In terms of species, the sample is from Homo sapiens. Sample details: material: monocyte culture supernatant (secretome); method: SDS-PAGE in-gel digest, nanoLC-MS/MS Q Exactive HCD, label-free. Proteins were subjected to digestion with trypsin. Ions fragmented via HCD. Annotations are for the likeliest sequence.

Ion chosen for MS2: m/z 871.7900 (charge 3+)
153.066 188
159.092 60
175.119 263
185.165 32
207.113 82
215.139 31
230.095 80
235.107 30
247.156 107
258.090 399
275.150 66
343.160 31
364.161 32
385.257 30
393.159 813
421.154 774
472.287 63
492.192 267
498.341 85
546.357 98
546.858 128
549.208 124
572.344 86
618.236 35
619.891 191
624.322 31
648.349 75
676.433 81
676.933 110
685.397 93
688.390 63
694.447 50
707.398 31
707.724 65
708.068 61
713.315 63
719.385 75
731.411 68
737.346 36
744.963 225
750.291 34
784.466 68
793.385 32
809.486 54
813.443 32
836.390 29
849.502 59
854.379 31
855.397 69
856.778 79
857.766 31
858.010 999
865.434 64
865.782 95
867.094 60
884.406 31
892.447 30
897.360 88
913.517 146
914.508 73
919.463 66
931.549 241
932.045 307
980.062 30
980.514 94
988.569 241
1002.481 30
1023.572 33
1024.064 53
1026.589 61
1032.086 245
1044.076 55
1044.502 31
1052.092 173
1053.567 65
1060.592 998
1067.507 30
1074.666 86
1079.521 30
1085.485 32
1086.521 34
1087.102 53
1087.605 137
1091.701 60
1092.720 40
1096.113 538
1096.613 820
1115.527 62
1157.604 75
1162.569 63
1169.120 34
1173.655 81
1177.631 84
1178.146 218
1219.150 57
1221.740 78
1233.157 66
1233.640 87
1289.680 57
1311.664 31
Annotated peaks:
175.119 y1 +R
498.341 y4 +PII
1091.701 y10
546.357 y10 2+
619.891 y11 2+ +F
676.433 y12 2+ +I
744.963 y13 2+ +H
809.486 y14 2+ +E
858.010 y15 2+ +P
931.549 y16 2+ +F
988.569 y17 2+ +N
1032.086 y18 2+ +S
1060.592 y19 2+ +G
1096.113 y20 2+ +A
1221.740 y11-NH3
849.502 y15-NH3 2+
980.062 y17-NH3 2+
1023.572 y18-NH3 2+
1087.102 y20-H2O 2+
1087.605 y20-NH3 2+
1169.120 y21-NH3 2+
865.782 precursor-H2O 3+
207.113 int YA-CO
235.107 int YA
364.161 int PEH
546.858 y10 2+ isotope
676.933 y12 2+ isotope
932.045 y16 2+ isotope
1096.613 y20 2+ isotope
Top hit: [+42.0106]-C[+57.0215]GYAGSNFPEHIFPALVGRPIIR, 0.90
Chemical formula: C120H181N33O31S
Calculated mass: 2612.3322 Da
Share of listed intensity explained: 49%
Protein: Actin-related protein 2 (ACTR2, P61160)
Position in protein: 20-42
Neutral mass: 2612.348 Da
Residues the ladder does not order: C1-Y3, P14-R19, P20-I22